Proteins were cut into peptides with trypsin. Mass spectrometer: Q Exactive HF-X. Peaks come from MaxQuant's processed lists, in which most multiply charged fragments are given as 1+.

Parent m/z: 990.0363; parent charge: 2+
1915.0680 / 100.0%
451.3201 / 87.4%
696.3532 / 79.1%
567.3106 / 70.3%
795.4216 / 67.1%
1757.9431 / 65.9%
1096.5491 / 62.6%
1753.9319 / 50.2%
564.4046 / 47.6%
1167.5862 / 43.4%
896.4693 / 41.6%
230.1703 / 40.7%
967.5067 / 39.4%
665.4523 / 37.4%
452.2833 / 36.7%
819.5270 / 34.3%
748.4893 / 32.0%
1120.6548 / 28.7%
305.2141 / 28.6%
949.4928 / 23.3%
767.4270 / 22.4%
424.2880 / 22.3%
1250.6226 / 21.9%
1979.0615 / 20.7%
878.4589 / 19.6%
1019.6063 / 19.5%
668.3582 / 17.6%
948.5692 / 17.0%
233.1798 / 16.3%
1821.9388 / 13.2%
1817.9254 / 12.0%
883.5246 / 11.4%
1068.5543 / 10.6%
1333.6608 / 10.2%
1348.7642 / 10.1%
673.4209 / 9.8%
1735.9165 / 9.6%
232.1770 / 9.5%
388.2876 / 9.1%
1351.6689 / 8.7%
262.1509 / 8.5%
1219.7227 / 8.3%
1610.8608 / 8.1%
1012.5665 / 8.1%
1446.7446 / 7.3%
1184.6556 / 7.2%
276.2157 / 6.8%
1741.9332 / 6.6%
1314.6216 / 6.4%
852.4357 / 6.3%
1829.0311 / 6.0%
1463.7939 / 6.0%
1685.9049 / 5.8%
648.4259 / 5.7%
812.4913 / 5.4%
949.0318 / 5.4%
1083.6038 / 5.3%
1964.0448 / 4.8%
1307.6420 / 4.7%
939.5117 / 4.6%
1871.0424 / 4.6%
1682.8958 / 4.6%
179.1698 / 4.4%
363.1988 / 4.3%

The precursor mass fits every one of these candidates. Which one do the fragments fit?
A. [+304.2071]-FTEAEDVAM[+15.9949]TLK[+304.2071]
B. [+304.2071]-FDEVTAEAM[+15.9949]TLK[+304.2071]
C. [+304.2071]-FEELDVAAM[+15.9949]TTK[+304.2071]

Selected: B, [+304.2071]-FDEVTAEAM[+15.9949]TLK[+304.2071]. Number of matched b and y ions: 9 for A, 17 for B and 2 for C.

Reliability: 99%
Peak assignments: 305.2141 [tag ion], 424.2880 [a1], 451.3201 [y1], 452.2833 [b1], 564.4046 [y2], 567.3106 [b2], 648.4259 [y3-NH3], 665.4523 [y3], 668.3582 [a3], 696.3532 [b3], 748.4893 [y4-CH4SO], 767.4270 [a4], 795.4216 [b4], 812.4913 [y4], 819.5270 [y5-CH4SO], 878.4589 [b5-H2O], 883.5246 [y5], 896.4693 [b5], 939.5117 [a6], 948.5692 [y6-CH4SO], 949.4928 [b6-H2O], 967.5067 [b6], 1012.5665 [y6], 1019.6063 [y7-CH4SO], 1068.5543 [a7], 1083.6038 [y7], 1096.5491 [b7], 1120.6548 [y8-CH4SO], 1167.5862 [b8], 1184.6556 [y8], 1219.7227 [y9-CH4SO], 1250.6226 [b9-CH4SO], 1314.6216 [b9], 1348.7642 [y10-CH4SO], 1351.6689 [b10-CH4SO], 1463.7939 [y11-CH4SO], 1979.0615 [precursor]